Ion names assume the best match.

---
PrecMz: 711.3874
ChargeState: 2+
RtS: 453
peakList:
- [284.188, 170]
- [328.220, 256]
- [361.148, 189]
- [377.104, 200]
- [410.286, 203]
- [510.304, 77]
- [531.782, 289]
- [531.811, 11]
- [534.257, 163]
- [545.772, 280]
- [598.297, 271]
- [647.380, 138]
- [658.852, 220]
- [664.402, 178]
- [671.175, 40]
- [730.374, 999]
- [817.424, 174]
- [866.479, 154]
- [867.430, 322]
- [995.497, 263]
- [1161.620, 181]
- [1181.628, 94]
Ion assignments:
ion	m/z
y6	730.374
y7	867.430
y10^2+	598.297
y8	995.497
b3	328.220
Candidate: LLTVQHPLEESR, high
Molecular formula: C62H104N18O20 | Precursor error: -5.0 ppm | Share of listed intensity explained: 43% | Protein's organism: Mus musculus | Precursor neutral mass: 1420.760 Da | Residues the ladder does not order: P7-R12

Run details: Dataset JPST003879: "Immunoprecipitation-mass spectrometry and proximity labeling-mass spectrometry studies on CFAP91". Source species: Mus musculus. The sample: method: nanoLC-MS/MS, timsTOF Pro. Protease for the digest: trypsin.